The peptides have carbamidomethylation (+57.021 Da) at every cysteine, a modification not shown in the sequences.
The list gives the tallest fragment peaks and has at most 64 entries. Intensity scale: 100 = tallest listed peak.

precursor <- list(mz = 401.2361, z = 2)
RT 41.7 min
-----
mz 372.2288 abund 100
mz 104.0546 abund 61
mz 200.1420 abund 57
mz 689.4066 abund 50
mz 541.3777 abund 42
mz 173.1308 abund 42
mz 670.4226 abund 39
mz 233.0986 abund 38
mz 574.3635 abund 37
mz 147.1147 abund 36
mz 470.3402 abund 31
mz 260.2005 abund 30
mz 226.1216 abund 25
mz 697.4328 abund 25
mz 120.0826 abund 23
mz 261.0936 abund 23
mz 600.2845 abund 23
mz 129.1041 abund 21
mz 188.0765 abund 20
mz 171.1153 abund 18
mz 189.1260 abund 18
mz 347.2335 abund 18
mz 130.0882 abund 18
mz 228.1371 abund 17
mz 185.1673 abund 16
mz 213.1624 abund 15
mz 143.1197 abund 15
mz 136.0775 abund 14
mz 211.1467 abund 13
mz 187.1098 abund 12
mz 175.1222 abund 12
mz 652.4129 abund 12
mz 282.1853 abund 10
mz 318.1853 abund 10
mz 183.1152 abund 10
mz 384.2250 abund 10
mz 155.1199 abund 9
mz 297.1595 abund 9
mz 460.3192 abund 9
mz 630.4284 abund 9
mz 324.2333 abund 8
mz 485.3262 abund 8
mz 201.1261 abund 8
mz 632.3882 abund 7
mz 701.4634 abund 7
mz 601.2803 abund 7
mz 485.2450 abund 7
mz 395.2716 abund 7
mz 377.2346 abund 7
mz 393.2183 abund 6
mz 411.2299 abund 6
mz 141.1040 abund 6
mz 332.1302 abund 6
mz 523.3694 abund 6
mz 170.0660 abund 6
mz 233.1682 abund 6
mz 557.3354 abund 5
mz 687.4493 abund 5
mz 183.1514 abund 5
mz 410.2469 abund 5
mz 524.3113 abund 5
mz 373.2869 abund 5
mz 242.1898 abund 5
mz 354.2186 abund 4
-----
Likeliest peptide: MEAPLLK - 0.99
Modifications: none | Chemical formula: C36H64N8O10S | Calculated monoisotopic mass: 800.4466 Da | Error: +13.8 ppm | Intensity explained: 35% | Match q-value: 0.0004 | Protein's organism: Carnobacterium maltaromaticum | Measured neutral mass: 800.458 Da
Peak assignments: M immonium (104.0546); y1-H2O (129.1041); y1-NH3 (130.0882); y1 (147.1147); a2 (233.0986); y2-H2O (242.1898); y2 (260.2005); b2 (261.0936); internal APL (282.1853); internal PLL (324.2333); b3 (332.1302); y3 (373.2869); internal APLL (395.2716); internal EAPL (411.2299); y4 (470.3402); y5 (541.3777); y6-H2O (652.4129); y6 (670.4226)

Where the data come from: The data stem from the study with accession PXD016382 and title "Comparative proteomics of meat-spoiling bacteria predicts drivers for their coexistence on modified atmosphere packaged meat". Recorded for this sample: material: bacterial cells; medium: meat simulation medium; time: exponential growth phase. The digesting enzyme was trypsin. MS2 spectra: HCD, acquired on Q Exactive HF-X.